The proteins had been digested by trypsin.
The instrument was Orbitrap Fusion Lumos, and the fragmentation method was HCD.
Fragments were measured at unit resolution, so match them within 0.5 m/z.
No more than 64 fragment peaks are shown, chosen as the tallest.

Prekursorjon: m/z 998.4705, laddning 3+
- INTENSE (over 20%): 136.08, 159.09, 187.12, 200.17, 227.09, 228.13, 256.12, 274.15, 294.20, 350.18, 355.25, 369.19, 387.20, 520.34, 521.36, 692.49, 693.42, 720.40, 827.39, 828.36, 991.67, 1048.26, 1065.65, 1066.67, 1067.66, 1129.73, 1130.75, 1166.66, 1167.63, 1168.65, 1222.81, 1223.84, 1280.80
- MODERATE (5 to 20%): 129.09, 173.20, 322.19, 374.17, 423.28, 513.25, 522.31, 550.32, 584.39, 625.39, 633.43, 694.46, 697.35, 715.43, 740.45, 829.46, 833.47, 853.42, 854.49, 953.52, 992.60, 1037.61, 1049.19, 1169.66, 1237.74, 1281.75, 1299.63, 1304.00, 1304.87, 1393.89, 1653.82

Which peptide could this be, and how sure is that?
DASLYWYINEEDEKAEGFISLPEFK
ID confidence: very strong, 99%
Alternative assignments: none

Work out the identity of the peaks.
y2	294.20
y3	423.28
y4	520.34
y5	633.43
y6	720.40
y7	833.47
y9	1037.61
y10	1166.66
y17++	991.67
y18++	1048.26
y19++	1129.73
y20++	1222.81
y21++	1304.00
b2	187.12
b3	274.15
b4	387.20
b5	550.32
b3-H2O	256.12
b4-H2O	369.19
y11 or b21++	1237.74
imm Y	136.08
imm W	159.09
y4 13C	521.36

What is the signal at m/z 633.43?
Assignment for m/z 633.43: y5, i.e. the last 5 residues (LPEFK), charge 1+.

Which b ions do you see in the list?
b2, b3, b4 and b5.